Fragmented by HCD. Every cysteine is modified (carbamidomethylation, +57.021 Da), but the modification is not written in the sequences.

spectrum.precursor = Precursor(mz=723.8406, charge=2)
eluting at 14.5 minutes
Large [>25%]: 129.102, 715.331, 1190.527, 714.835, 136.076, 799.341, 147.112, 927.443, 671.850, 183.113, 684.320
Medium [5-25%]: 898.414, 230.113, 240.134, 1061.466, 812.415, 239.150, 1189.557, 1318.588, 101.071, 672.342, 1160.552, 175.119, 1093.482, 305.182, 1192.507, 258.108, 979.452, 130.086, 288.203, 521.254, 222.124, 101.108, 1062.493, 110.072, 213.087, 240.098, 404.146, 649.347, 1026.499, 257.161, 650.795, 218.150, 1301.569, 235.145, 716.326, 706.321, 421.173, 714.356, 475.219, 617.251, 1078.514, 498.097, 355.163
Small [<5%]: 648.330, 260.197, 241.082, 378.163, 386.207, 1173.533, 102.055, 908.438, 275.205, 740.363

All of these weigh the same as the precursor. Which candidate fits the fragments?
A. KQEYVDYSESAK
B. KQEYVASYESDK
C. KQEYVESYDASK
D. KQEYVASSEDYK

(A)
A count of matched b and y ions gives 14 for A, 10 for B, 11 for C and 10 for D.

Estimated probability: 0.99
Annotated peaks: 101.07 = imm. Q; 101.11 = a1; 102.06 = imm. E; 129.10 = y1-H2O; 130.09 = y1-NH3; 136.08 = imm. Y; 147.11 = y1; 218.15 = y2; 230.11 = internal QE-CO; 239.15 = b2-H2O; 240.10 = internal QE-H2O; 240.13 = b2-NH3; 257.16 = b2; 258.11 = internal QE; 305.18 = y3; 378.16 = internal YVD; 386.21 = b3; 421.17 = internal QEY; 521.25 = y5; 648.33 = b5; 650.80 = b11++; 684.32 = y6; 714.84 = precursor-H2O++; 715.33 = precursor-NH3++; 799.34 = y7; 898.41 = y8; 1061.47 = y9; 1190.53 = y10; 1301.57 = y11-NH3; 1318.59 = y11